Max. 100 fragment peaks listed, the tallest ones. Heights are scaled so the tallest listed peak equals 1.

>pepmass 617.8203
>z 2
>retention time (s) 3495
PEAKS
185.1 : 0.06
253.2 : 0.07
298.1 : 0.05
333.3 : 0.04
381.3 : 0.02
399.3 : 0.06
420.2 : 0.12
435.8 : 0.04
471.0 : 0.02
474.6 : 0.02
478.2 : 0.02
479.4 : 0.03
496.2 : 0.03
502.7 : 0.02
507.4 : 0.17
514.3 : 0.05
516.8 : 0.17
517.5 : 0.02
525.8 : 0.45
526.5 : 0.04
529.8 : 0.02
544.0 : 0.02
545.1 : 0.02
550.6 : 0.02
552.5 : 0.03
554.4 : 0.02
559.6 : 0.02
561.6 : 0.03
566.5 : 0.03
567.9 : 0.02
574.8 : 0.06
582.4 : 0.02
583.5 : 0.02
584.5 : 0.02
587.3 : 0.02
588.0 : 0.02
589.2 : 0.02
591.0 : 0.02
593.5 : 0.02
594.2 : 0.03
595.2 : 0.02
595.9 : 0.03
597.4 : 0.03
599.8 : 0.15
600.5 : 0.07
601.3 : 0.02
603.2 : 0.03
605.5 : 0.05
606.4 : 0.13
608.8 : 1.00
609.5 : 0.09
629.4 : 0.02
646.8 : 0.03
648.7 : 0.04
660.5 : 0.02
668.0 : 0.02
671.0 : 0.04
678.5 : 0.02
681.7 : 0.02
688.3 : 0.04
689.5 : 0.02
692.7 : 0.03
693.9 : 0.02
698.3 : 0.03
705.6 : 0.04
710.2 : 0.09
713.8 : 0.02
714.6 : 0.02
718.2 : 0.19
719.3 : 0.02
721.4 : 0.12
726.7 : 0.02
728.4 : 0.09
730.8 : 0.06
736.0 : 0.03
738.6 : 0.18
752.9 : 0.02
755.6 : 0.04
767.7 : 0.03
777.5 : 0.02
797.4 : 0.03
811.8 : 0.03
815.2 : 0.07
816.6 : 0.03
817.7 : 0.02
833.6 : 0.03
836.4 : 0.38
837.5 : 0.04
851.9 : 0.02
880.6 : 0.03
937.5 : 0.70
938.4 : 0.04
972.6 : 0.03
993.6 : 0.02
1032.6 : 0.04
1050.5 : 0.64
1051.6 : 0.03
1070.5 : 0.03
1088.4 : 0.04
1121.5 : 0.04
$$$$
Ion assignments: 333.3 = y2 +WK, 420.2 = y3 +S, 507.4 = y4 +S, 606.4 = y5 +V, 721.4 = y6 +D, 836.4 = y7 +D, 937.5 = y8 +T, 1050.5 = y9 +L, 525.8 = y9^2, 185.1 = b2 +LA, 399.3 = b4 +LT, 514.3 = b5 +D, 629.4 = b6 +D, 728.4 = b7 +V, 1032.6 = y9-H2O, 516.8 = y9-H2O^2, 381.3 = b4-H2O, 797.4 = b8-H2O, 1070.5 = b10-H2O, 608.8 = parent-H2O^2, 837.5 = y7+i, 938.4 = y8+i, 1051.6 = y9+i
Proposed peptides:
#1 LALTDDVSSWK, 99%
Precursor error: +1.6 ppm | Matched intensity: 61% | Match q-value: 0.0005 | Precursor neutral mass: 1233.626 Da | Residues the ladder does not order: L1-A2, W10-K11

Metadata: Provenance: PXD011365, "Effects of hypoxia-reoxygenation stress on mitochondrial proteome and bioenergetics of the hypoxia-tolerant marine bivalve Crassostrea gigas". Sample: Magallana gigas. Recorded for this sample: material: gill mitochondria. Enzyme used for proteolysis: trypsin. The experiment used CID for fragmentation. MS2 resolution: low (0.5 m/z tolerance).